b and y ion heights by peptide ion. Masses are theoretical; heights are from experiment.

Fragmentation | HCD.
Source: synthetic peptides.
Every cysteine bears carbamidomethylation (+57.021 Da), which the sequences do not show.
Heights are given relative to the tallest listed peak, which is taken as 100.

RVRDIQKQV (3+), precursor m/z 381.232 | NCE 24
448.775 100 [b7++]
512.804 28 [b8++]
384.727 26 [b6++]
264.156 11 [b4++]
118.086 8 [y1]
246.145 4 [y2]
527.305 4 [b4]
615.382 2 [y5]
206.643 1 [b3++]
320.698 1 [b5++]
374.240 1 [y3]

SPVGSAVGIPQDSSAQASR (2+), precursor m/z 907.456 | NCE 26
1046.486 100 [y10]
768.425 40 [b9]
1216.592 28 [y12]
598.320 17 [b7]
655.341 11 [b8]
1315.660 10 [y13]
499.251 8 [b6]
1159.570 5 [y11]
706.348 4 [y7]
341.182 3 [b4]
428.214 3 [b5]
1386.697 3 [y14]
284.160 2 [b3]
523.747 2 [y10++]
1473.729 2 [y15]
1530.751 2 [y16]
262.151 1 [y2]
619.316 1 [y6]
765.879 1 [y16++]
815.413 1 [y17++]
821.375 1 [y8]
863.940 1 [y18++]

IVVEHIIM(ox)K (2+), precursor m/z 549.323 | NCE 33
213.160 100 [b2]
885.486 90 [y7]
657.375 45 [y5]
443.247 44 [y7++]
786.418 43 [y6]
407.232 32 [y3]
492.781 31 [y8++]
691.414 29 [b6]
294.148 28 [y2]
578.330 28 [b5]
329.191 23 [y5++]
520.316 19 [y4]
984.555 19 [y8]
147.113 15 [y1]
804.498 12 [b7]
393.713 11 [y6++]
312.228 9 [b3]
951.533 4 [b8]
441.271 3 [b4]

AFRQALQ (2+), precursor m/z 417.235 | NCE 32
574.310 100 [b5]
147.076 97 [y1]
687.394 58 [b6]
503.272 32 [b4]
375.214 24 [b3]
615.357 20 [y5]
260.160 10 [y2]
762.426 8 [y6]
287.658 5 [b5++]
219.113 3 [b2]
252.140 3 [b4++]

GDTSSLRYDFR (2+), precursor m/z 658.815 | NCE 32
322.187 100 [y2]
572.791 86 [y9++]
995.443 53 [b9]
175.119 26 [y1]
600.278 9 [y4]
173.056 4 [b2]
274.103 4 [b3]
1142.511 4 [b10]
437.214 3 [y3]
478.751 3 [y7++]
717.353 3 [b7]
522.267 2 [y8++]

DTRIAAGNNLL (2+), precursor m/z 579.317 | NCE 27
913.449 100 [b9]
457.228 58 [b9++]
513.770 40 [b10++]
799.406 23 [b8]
557.304 20 [b5]
628.341 20 [b6]
1026.533 10 [b10]
245.186 8 [y2]
685.363 7 [b7]
400.206 6 [b8++]
486.267 5 [b4]
132.102 4 [y1]
373.183 3 [b3]
601.330 2 [y6]
217.082 1 [b2]

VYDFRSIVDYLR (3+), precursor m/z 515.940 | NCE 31
642.341 100 [y10++]
723.872 91 [y11++]
584.827 66 [y9++]
451.266 16 [y3]
566.293 10 [y4]
665.362 7 [y5]
263.139 6 [b2]
175.119 5 [y1]
881.452 3 [b7]
511.293 2 [y8++]
768.367 2 [b6]
865.478 2 [y7]
288.203 1 [y2]
378.166 1 [b3]